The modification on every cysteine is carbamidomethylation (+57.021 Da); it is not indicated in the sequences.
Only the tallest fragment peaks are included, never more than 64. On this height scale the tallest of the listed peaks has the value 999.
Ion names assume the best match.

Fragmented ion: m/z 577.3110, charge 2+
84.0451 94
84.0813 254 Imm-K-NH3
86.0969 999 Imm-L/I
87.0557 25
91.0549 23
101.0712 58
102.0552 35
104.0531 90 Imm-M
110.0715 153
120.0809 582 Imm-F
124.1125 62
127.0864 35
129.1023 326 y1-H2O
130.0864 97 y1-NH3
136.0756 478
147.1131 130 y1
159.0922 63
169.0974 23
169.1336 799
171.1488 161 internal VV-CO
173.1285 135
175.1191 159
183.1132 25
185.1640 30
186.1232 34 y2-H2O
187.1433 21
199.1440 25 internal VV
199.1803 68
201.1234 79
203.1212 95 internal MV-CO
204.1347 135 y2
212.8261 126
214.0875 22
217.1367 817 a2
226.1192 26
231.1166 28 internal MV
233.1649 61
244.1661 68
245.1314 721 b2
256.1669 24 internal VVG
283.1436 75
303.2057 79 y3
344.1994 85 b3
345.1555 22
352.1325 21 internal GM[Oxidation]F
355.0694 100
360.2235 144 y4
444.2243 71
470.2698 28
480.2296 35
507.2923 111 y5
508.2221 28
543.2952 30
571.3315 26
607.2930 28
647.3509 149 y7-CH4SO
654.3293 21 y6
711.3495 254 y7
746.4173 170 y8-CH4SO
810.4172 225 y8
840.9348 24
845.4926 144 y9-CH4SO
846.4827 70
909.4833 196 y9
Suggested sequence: LMVVGM[Oxidation]FGVGK - almost certain, 98%
Calculated mass: 1152.6035 Da
Mass error: +3.4 ppm
Matched intensity: 66%
Cleavages seen: 9 of 10
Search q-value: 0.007
Residues the ladder does not order: L1-M2

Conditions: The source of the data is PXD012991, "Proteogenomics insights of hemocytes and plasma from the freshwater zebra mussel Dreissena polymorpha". This one is from Dreissena polymorpha. enzyme=trypsin. Acquisition was done on Q Exactive.